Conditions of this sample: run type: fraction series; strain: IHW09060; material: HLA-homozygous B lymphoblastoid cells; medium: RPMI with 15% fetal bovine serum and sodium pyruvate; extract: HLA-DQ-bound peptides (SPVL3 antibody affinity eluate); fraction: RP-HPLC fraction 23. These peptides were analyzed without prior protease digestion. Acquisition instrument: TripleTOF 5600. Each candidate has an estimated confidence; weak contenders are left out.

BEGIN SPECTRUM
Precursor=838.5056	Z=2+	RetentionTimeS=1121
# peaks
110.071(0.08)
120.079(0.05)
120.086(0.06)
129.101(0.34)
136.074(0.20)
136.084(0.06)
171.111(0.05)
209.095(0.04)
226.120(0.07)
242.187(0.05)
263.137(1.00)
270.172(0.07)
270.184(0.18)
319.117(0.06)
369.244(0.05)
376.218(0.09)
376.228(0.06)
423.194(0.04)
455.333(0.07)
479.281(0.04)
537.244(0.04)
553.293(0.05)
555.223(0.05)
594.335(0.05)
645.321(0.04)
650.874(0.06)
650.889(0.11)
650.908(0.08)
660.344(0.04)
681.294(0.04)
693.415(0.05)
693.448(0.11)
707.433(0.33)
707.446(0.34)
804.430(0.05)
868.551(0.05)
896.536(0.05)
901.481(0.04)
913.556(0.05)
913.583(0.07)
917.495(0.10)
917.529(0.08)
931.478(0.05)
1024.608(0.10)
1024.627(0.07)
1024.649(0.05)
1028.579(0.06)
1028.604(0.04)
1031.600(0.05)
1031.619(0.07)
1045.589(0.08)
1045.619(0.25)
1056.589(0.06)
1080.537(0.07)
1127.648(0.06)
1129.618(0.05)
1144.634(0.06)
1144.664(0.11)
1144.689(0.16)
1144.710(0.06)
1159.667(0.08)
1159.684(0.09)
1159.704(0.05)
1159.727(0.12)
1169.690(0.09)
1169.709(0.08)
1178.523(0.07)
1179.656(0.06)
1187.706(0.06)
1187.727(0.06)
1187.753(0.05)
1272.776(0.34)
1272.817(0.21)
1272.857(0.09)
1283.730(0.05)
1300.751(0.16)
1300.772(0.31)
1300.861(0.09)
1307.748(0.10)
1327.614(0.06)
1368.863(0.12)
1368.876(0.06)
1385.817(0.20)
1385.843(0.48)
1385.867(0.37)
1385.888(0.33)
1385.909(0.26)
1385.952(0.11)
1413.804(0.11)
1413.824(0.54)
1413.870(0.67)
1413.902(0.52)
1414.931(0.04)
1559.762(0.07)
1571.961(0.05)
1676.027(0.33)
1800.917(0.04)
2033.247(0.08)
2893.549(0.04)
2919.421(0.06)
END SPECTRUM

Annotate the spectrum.
- 120.079: immonium F
- 136.074: immonium Y
- 171.111: b2
- 242.187: a3
- 263.137: y2
- 270.184: b3
- 369.244: b4
- 376.228: y3
- 594.335: b10^2
- 650.889: b11^2
- 707.433: b12^2
- 896.536: b8
- 1024.627: b9
- 1159.704: a10
- 1169.690: b10-H2O
- 1179.656: y9
- 1187.706: b10
- 1272.776: a11
- 1283.730: b11-NH3
- 1300.772: b11
- 1307.748: y10
- 1385.867: a12
- 1413.870: b12

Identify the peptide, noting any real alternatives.
IGVVKNREKYLLPF (99%)

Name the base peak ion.
The ion y2 gives the peak at m/z 263.137; it corresponds to the last 2 residues (PF), charge 1+.

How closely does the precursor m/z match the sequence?
The theoretical m/z is 838.4983, which gives an error of +8.7 ppm.

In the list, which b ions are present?
b2, b3, b4, b8, b9, b10, b11 and b12.

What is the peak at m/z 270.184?
The identity of the m/z 270.184 peak is b3: the first 3 residues (IGV), charge 1+.